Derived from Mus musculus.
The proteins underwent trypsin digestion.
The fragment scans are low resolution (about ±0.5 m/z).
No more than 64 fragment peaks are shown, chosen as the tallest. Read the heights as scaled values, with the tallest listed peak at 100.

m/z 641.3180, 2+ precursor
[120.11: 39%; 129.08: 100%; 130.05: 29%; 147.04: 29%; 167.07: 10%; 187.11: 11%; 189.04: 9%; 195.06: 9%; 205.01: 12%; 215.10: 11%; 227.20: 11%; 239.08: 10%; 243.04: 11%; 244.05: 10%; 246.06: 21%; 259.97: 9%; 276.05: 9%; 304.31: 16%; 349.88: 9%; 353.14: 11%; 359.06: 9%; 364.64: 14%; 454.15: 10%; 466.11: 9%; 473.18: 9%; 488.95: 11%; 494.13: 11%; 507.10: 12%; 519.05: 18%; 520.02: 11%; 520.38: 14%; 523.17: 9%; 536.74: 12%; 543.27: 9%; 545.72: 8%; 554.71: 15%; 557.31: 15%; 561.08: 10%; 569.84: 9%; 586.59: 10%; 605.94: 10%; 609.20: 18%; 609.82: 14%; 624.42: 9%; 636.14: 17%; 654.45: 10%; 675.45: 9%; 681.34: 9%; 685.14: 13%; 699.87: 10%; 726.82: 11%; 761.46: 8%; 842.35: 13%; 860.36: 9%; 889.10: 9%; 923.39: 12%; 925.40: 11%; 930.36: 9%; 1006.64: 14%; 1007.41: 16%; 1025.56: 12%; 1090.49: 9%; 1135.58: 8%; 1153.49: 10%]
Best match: KM(ox)SC(cam)TNANLVK (secure, 99%)
PTMs: oxidation on M2 and carbamidomethylation on C4
Monoisotopic mass: 1280.6217 Da
Precursor error: -0.2 ppm
Bond coverage: 8 of 10
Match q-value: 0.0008
Measured neutral mass: 1280.621 Da
What each peak is: y1 +K 147.04; y2 +V 246.06; y3 +L 359.06; y4 +N 473.18; y9 1006.64; y10 +M(ox) 1153.49; b2 +KM(ox) 276.05; b4 +SC(cam) 523.17; b5 +T 624.42; b8 +NAN 923.39; b10 +LV 1135.58; y1-H2O 129.08